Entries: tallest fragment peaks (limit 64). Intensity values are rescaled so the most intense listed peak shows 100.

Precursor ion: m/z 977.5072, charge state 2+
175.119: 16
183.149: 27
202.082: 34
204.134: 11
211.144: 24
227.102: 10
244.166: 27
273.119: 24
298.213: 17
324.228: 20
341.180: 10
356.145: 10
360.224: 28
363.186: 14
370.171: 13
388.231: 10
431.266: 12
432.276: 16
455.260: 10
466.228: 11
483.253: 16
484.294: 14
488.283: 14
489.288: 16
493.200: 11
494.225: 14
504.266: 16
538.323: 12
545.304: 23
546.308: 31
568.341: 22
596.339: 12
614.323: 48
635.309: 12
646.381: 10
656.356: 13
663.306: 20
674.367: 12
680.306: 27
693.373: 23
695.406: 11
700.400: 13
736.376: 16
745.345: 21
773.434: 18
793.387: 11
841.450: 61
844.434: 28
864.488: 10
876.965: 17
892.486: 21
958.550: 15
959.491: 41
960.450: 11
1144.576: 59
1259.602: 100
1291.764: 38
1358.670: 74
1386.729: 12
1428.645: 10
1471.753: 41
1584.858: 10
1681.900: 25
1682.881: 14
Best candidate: SNAPILVDGKDVMPEVNR (0.99)
Modifications: none
Molecular formula: C83H140N24O28S
Monoisotopic mass: 1952.9990 Da
Error: +0.5 ppm
Cleavages seen: 11 of 17
Protein: Glucose-6-phosphate isomerase (GPI, Q3ZBD7)
Taxon: Bos taurus
Measured neutral mass: 1953.000 Da
Order not shown by the fragments: S1-N2, G9-D11, V12-M13, P14-E15, V16-N17
What each peak is: 175.119 (y(1)), 388.231 (y(3)), 614.323 (y(5)), 844.434 (y(7)), 1144.576 (y(10)), 1259.602 (y(11)), 1358.670 (y(12)), 1471.753 (y(13)), 736.376 (y(13)^2+), 1681.900 (y(15)), 841.450 (y(15)^2+), 876.965 (y(16)^2+), 202.082 (b(2)), 273.119 (b(3)), 370.171 (b(4)), 483.253 (b(5)), 596.339 (b(6)), 695.406 (b(7)), 466.228 (b(5)-NH3), 455.260 (a(5)), 568.341 (a(6)), 183.149 (int(PI-CO)), 211.144 (int(PI)), 227.102 (int(PE)), 324.228 (int(PIL)), 538.323 (int(PILVD))

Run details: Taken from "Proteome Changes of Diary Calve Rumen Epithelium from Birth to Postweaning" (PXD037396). This sample is of Bos taurus origin. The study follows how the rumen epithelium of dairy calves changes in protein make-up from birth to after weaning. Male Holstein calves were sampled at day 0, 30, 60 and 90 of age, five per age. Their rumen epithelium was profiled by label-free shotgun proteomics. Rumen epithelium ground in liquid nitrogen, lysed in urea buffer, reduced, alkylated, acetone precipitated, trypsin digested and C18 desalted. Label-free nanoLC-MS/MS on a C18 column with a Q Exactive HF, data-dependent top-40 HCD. Peptides were generated by digestion with trypsin. Measured on Q Exactive HF (HCD).